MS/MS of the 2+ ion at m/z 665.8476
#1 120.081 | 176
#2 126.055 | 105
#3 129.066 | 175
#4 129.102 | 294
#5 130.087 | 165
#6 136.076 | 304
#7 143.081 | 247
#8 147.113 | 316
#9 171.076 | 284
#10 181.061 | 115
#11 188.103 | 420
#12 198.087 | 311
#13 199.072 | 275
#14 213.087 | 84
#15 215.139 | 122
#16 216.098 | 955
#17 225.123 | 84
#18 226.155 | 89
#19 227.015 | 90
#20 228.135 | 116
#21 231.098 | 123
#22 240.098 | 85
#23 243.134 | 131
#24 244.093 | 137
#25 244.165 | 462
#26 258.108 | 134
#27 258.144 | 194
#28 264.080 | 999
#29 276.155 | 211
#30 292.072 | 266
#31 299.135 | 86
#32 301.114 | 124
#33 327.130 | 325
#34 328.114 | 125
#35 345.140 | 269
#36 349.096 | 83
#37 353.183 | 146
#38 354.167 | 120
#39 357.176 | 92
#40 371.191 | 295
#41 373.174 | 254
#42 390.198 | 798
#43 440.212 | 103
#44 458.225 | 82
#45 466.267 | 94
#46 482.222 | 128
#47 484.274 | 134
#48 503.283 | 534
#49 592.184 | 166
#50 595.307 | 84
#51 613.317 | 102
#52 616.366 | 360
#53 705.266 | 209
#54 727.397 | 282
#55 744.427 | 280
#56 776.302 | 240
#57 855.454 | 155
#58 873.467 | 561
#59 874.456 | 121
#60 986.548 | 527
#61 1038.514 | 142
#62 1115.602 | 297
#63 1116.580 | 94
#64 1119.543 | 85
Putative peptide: NTELEQLINEK - high, 99%
Precursor error: +2.3 ppm; Intensity explained: 66%; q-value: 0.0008; Source protein: GTP cyclohydrolase 1 type 2 homolog (ybgI, P0AFP8); Protein positions: 3-13; Taxon: Escherichia coli; Measured neutral mass: 1329.681 Da; Residues the ladder does not order: N1-T2
Ion assignments: 216.098 (b(2)), 390.198 (y(3)), 873.467 (y(7)), 503.283 (y(4)), 986.548 (y(8)), 188.103 (a(2)), 616.366 (y(5)), 327.130 (b(3)-H2O), 147.113 (y(1)), 198.087 (b(2)-H2O), 1115.602 (y(9)), 371.191 (internal LEQ), 129.102 (y(1)-H2O), 727.397 (y(6)-NH3), 744.427 (y(6)), 199.072 (b(2)-NH3), 345.140 (b(3)), 373.174 (y(3)-NH3), 276.155 (y(2)), 258.144 (y(2)-H2O), 130.087 (y(1)-NH3), 855.454 (y(7)-H2O), 353.183 (internal LEQ-H2O), 1038.514 (b(9)-NH3), 244.093 (internal NE), 258.108 (internal EQ), 484.274 (internal LEQL), 243.134 (internal EL), 328.114 (b(3)-NH3), 231.098 (internal TE), 215.139 (internal EL-CO), 228.135 (internal IN), 440.212 (b(4)-H2O), 357.176 (internal INE), 240.098 (internal EQ-H2O), 225.123 (internal EL-H2O), 213.087 (internal TE-H2O), 458.225 (b(4))

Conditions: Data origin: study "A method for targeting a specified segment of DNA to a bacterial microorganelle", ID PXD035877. Species sampled: Escherichia coli. The peptides come from proteins digested with trypsin. How were the ions fragmented? By HCD.